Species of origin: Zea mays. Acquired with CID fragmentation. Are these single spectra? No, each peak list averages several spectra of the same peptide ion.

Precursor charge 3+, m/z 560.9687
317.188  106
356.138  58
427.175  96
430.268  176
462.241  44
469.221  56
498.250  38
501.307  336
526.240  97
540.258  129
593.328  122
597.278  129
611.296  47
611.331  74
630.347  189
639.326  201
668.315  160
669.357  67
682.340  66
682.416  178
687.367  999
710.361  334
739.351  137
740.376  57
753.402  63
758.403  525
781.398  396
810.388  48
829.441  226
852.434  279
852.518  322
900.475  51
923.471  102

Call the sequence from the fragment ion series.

Charge 3+ and m/z 560.9687 put the neutral mass of the precursor at 1679.884 Da.

y ions in order from the C-terminus, measured from water plus a proton (19.018):
y? 317.188: +298.170 = a gap, left open
y? 430.268: +113.080 = L/I
y? 501.307: +71.039 = A
y? 630.347: +129.040 = E
y? 687.367: +57.020 = G
y? 758.403: +71.036 = A
y? 829.441: +71.038 = A
y? 900.475: +71.034 = A
Last y -> MH+ (whole peptide): 780.42 = a gap, left open

Series: b; read from: N-terminus; start: a proton (1.007):
b? 469.221: +468.214 = a gap, left open
b? 540.258: +71.037 = A
b? 639.326: +99.068 = V
b? 710.361: +71.035 = A
b? 781.398: +71.037 = A
b? 852.434: +71.036 = A
b? 923.471: +71.037 = A

Result: (468.214 Da)AVAAAAAGEAL(298.170 Da), incomplete where a mass is shown. L = Leu or Ile.

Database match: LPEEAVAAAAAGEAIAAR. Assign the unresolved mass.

Gap 468.214 -> LPEE (468.222)
Gap 298.170 -> AAR (298.175)
Total: 1679.884 Da calculated, 1679.884 Da from the precursor.

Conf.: 99%
Ion assignments:
317.19,y3
430.27,y4
501.31,y5
630.35,y6
687.37,y7
758.40,y8
829.44,y9
900.48,y10
469.22,b4
540.26,b5
639.33,b6
710.36,b7
781.40,b8
852.43,b9
923.47,b10
669.36,y7-18
611.33,a6
753.40,a8
356.14,int. PEE
427.18,int. PEEA
526.24,int. PEEAV
597.28,int. PEEAVA